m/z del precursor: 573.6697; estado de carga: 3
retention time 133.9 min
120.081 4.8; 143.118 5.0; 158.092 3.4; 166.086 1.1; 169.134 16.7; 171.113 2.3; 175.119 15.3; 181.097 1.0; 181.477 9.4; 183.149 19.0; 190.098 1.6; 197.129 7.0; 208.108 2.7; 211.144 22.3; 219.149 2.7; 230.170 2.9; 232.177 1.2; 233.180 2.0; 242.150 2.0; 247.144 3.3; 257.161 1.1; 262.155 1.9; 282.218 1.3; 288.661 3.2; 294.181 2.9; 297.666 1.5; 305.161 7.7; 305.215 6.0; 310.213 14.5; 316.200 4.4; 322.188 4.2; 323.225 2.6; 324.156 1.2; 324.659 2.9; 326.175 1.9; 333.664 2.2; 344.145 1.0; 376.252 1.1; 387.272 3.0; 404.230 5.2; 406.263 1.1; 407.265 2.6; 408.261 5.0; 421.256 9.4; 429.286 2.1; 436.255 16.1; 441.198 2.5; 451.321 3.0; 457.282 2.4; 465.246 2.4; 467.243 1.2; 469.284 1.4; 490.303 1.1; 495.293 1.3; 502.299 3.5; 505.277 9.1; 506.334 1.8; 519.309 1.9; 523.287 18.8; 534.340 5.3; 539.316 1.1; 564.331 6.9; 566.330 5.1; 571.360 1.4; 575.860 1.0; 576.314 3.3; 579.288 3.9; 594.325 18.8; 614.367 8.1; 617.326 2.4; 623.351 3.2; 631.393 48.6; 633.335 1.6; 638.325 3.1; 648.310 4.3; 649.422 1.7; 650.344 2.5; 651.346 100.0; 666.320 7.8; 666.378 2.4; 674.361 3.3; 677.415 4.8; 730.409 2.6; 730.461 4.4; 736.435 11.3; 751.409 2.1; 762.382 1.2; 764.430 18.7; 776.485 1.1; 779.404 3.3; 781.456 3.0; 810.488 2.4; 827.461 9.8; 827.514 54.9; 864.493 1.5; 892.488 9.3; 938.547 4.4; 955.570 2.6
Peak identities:
| m/z | ion |
|---|---|
| 120.081 | imm(F) |
| 143.118 | internal GL-CO |
| 158.092 | y1-NH3 |
| 169.134 | internal PV-CO |
| 171.113 | internal GL |
| 175.119 | y1 |
| 183.149 | internal PI-CO |
| 197.129 | internal PV |
| 211.144 | internal PI |
| 219.149 | internal VF-CO |
| 242.150 | internal LQ |
| 247.144 | internal VF |
| 294.181 | internal PVP |
| 305.161 | y2-NH3 |
| 305.215 | cleaved tag |
| 310.213 | internal VPI |
| 316.200 | y5++ |
| 322.188 | y2 |
| 404.230 | y3-NH3 |
| 407.265 | internal PVPI |
| 408.261 | a1 |
| 421.256 | y3 |
| 436.255 | b1 |
| 457.282 | internal PIVF |
| 495.293 | a2 |
| 505.277 | b2-H2O |
| 506.334 | internal PVPIV |
| 523.287 | b2 |
| 534.340 | y4 |
| 566.330 | a3 |
| 576.314 | b3-H2O |
| 594.325 | b3 |
| 614.367 | y5-NH3 |
| 623.351 | a4 |
| 631.393 | y5 |
| 633.335 | b4-H2O |
| 651.346 | b4 |
| 730.461 | y6 |
| 736.435 | a5 |
| 764.430 | b5 |
| 810.488 | y7-NH3 |
| 827.514 | y7 |
| 864.493 | a6 |
| 892.488 | b6 |
| 938.547 | y8-NH3 |
| 955.570 | y8 |
First choice: [+304.2071]-MSAGLQPVPIVFR
ID confidence: 99%
Formula: C73[13C]7H132N18[15N]2O19S
Share of listed intensity explained: 79%
Bonds covered: 12 of 12
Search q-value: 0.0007
Protein match: Pyruvate dehydrogenase E1 component subunit beta, mitochondrial (Pdhb, Q9D051)
Protein positions: 133-145
Species: Mus musculus
Observed mass: 1717.987 Da

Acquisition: Organisms in this study: Homo sapiens and Mus musculus. Sample details: run type: fraction series; material: hippocampus; tmt channels: wild type and Crbn knockout mice (4 each); fraction: 10. Protein digestion was performed with trypsin. Spectra were recorded on Orbitrap Eclipse using HCD fragmentation.